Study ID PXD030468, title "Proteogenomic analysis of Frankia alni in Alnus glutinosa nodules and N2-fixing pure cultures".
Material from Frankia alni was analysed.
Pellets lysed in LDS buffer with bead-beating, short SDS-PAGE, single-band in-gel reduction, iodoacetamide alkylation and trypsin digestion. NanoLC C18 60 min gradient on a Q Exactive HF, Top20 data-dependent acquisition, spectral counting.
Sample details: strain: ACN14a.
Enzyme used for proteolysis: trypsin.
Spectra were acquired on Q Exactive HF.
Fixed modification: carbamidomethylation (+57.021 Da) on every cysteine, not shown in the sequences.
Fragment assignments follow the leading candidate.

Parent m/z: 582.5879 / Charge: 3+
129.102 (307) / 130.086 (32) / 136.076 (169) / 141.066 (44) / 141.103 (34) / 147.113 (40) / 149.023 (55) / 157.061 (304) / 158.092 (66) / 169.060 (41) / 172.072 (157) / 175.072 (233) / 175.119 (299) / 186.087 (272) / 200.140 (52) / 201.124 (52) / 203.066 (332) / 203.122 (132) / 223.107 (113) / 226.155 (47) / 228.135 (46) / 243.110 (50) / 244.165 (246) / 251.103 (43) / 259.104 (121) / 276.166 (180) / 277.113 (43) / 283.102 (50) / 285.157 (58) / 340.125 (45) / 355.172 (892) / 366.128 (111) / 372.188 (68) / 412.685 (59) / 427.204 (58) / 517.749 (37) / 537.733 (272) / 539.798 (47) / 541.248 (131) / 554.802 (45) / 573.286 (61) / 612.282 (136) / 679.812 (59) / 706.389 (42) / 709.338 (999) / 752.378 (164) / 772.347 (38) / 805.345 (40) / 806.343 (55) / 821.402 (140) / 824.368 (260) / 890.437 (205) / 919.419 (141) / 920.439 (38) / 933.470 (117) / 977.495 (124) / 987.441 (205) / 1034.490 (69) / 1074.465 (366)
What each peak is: {"136.076": "immonium Y", "158.092": "y1-NH3", "172.072": "int GN", "175.072": "a2", "175.119": "y1", "186.087": "int GQ", "200.140": "int NI-CO", "201.124": "int IS", "203.066": "b2", "223.107": "int SY-CO", "228.135": "int NI", "243.110": "int GQG", "251.103": "int SY", "285.157": "int GNI", "355.172": "y6²⁺", "366.128": "int SYD", "372.188": "int GNIS", "412.685": "y7²⁺", "427.204": "y3", "537.733": "y9²⁺", "541.248": "y4", "612.282": "y5", "679.812": "y12²⁺", "709.338": "y6", "772.347": "y14²⁺", "824.368": "y7", "1074.465": "y9"}
Putative peptide: SDGQGNISYDPANHDR, probability 99%
Modifications: none; Theoretical neutral mass: 1744.7401 Da; Explained intensity: 62%; Protein match: Oxidoreductase,alpha subunit (FRAAL1051, Q0RRU9); Protein positions: 512-527